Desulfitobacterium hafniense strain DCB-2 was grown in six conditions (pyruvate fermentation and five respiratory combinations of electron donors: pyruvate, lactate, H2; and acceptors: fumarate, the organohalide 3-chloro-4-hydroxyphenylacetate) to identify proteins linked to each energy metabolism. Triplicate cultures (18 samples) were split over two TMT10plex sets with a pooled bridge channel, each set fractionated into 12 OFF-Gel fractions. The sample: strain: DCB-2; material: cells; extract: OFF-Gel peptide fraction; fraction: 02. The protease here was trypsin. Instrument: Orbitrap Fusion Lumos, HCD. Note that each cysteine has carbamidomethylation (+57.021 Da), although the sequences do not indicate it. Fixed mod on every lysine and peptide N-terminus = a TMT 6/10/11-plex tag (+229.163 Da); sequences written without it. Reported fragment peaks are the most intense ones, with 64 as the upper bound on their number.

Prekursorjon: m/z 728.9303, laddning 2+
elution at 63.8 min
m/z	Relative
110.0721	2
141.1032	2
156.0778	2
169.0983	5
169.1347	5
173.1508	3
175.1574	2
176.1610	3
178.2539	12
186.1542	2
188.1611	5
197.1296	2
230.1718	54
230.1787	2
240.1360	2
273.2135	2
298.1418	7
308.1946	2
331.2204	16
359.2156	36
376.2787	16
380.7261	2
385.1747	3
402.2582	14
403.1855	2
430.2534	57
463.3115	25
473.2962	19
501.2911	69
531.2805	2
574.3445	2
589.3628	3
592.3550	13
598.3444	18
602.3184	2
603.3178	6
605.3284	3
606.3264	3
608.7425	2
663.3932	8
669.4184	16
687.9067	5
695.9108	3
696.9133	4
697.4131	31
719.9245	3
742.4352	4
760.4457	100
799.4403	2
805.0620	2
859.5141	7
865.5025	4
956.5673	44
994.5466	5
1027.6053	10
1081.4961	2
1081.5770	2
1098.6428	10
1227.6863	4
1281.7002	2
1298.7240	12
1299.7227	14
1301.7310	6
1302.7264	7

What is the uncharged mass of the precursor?
1455.846 Da, i.e. (m/z − 1.00728) × 2.

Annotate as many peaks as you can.
760.4457 = y5, 501.2911 = b3, 430.2534 = b2, 230.1718 = cleaved tag, 956.5673 = y7, 359.2156 = b1, 697.4131 = b5, 463.3115 = y2, 473.2962 = a3, 598.3444 = b4, 331.2204 = a1, 669.4184 = a5, 376.2787 = y1, 402.2582 = a2, 592.3550 = y3, 1027.6053 = y8, 1098.6428 = y9, 663.3932 = y4, 859.5141 = y6, 298.1418 = internal PAE, 994.5466 = b8, 169.0983 = internal AP, 169.1347 = internal PV-CO, 865.5025 = b7, 742.4352 = y5-H2O, 385.1747 = internal PAES, 719.9245 = p-H2O++, 574.3445 = y3-H2O, 141.1032 = internal AP-CO, 380.7261 = y5++, 1081.5770 = b9, 197.1296 = internal PV, 240.1360 = internal AAP

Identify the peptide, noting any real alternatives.
EAAPVPAESK
Estimated confidence: 0.99
Other candidates: none

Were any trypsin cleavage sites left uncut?
No missed cleavages.